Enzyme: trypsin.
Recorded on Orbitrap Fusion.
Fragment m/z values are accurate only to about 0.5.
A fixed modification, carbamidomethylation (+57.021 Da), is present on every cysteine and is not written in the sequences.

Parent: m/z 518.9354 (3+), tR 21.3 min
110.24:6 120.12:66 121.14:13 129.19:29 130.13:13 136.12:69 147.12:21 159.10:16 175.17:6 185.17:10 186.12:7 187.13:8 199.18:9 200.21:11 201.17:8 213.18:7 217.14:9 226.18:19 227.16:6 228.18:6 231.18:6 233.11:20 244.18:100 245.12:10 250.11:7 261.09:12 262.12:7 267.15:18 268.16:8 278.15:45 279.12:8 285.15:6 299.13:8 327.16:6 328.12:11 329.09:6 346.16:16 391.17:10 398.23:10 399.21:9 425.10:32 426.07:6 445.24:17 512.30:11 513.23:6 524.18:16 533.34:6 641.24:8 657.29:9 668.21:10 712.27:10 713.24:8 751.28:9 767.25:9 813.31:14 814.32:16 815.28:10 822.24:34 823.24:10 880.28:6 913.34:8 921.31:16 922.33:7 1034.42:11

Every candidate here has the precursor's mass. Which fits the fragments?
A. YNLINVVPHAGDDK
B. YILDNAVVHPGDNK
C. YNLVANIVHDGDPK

Candidate C.

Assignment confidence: secure
Fragment annotation:
- imm(H), 110.24
- y(1)-H2O, 129.19
- imm(Y), 136.12
- y(1), 147.12
- y(2)-H2O, 226.18
- y(2), 244.18
- a(2), 250.11
- b(2)-NH3, 261.09
- b(2), 278.15
- b(3), 391.17
- y(4)-H2O, 398.23
- b(6)-H2O, 657.29
- y(6), 668.21
- y(7), 767.25
- y(8), 880.28